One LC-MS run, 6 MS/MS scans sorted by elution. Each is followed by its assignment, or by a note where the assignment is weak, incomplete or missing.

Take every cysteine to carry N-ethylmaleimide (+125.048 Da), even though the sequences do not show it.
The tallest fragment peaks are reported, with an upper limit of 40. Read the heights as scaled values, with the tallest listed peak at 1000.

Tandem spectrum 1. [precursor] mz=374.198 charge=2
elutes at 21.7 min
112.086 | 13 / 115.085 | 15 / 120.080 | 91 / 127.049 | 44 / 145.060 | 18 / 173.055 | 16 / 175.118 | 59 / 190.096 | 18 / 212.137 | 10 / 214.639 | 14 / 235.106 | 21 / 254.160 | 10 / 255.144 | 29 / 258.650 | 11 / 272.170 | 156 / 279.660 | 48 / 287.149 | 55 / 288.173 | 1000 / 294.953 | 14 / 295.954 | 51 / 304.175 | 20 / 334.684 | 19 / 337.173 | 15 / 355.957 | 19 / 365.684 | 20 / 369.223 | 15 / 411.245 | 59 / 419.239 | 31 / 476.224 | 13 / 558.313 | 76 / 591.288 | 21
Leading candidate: HSPGPPR [35%]
Measured neutral mass: 746.381 Da
Fragment matches: 112.086 -> Imm-R-NH3 | 175.118 -> y1+ | 254.160 -> y2-H2O+ | 255.144 -> y2-NH3+ | 272.170 -> y2+ | 365.684 -> p-NH3++ | 369.223 -> y3+ | 476.224 -> b5+

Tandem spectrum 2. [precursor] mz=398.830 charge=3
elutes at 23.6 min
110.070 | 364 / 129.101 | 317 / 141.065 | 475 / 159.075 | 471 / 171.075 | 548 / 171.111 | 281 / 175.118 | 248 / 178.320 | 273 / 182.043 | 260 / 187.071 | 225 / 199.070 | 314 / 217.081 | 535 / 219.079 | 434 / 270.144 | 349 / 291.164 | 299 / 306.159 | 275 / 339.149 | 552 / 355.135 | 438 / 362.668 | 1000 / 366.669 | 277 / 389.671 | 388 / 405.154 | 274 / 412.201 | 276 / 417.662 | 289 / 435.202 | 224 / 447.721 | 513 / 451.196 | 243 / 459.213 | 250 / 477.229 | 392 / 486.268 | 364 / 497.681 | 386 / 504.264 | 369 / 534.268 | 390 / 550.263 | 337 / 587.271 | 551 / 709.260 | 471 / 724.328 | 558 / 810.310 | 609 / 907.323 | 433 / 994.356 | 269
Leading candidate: no confident match
Measured neutral mass: 1193.468 Da

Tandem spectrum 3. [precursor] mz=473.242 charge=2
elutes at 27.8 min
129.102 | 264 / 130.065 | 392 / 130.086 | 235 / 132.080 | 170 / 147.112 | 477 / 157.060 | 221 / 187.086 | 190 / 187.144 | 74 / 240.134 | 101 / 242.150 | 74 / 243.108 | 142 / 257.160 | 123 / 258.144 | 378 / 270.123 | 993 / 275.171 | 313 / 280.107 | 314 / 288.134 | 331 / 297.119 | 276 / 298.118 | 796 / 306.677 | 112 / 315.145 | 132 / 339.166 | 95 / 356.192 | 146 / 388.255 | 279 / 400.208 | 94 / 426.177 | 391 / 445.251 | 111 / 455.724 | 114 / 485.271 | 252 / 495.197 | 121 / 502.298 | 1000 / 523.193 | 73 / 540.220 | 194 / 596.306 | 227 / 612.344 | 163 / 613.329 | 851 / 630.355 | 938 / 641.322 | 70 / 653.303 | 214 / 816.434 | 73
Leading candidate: EWQNLQK [99%]
Molecular formula: C42H64N12O13; Backbone bonds with an ion: 6 of 6; Measured neutral mass: 944.469 Da
Fragment matches: 129.102 -> y1-H2O+ | 130.086 -> y1-NH3+ | 147.112 -> y1+ | 242.150 -> int(LQ) | 243.108 -> int(QN) | 257.160 -> y2-H2O+ | 258.144 -> y2-NH3+ | 275.171 -> y2+ | 288.134 -> a2+ | 298.118 -> b2-H2O+ | 315.145 -> int(WQ) | 356.192 -> int(QNL) | 388.255 -> y3+ | 400.208 -> y6-NH3++ | 426.177 -> b3-H2O+ | 485.271 -> y4-NH3+ | 502.298 -> y4+ | 540.220 -> b4-H2O+ | 613.329 -> y5-NH3+ | 630.355 -> y5+ | 653.303 -> b5-H2O+ | 816.434 -> y6+

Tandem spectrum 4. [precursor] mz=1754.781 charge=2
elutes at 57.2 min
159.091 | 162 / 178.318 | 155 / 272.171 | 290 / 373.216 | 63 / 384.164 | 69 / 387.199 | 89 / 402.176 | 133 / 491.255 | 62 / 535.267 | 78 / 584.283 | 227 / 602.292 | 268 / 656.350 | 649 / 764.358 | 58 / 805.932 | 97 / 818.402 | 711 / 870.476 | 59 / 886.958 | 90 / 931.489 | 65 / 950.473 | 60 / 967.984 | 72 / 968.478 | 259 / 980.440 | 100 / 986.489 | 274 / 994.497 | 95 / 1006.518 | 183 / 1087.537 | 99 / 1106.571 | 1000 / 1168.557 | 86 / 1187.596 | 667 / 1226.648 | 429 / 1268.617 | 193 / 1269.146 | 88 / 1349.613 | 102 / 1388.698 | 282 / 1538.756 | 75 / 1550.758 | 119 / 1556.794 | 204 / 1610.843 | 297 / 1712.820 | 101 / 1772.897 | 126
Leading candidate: unassigned
Measured neutral mass: 3507.547 Da

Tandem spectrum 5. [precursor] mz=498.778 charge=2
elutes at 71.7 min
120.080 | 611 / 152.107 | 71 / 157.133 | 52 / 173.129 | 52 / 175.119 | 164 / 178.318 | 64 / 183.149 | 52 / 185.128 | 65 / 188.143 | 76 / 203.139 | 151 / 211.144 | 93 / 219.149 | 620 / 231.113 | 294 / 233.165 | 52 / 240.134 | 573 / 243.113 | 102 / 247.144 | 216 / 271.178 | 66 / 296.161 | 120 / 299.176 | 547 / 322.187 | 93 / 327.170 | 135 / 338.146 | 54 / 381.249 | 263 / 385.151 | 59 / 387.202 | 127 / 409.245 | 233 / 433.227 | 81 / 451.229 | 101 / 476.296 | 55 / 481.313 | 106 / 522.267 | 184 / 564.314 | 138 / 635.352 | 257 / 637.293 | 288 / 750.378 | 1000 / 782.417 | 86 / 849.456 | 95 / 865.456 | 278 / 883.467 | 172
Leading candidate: unknown
Measured neutral mass: 995.541 Da

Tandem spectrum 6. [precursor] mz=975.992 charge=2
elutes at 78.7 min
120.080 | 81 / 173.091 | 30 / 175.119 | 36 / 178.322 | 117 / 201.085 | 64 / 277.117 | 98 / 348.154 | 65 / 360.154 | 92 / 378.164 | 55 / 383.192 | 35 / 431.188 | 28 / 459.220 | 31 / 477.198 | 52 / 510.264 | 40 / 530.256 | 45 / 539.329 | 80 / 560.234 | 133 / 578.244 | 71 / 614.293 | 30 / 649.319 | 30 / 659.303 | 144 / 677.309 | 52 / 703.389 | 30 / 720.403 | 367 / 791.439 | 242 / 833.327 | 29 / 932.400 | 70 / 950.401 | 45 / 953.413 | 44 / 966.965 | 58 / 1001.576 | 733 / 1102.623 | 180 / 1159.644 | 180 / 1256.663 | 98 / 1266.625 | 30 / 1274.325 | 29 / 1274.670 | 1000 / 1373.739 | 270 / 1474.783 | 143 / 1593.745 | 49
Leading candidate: not identified
Measured neutral mass: 1949.969 Da

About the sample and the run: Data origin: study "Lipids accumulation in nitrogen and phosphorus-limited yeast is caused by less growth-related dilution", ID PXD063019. The study covers Yarrowia lipolytica and Rhodotorula toruloides. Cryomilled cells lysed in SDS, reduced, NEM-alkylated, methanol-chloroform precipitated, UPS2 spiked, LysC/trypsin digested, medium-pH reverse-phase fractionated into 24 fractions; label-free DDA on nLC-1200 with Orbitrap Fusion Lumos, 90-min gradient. The proteins were cleaved with trypsin. The method of fragmentation was HCD.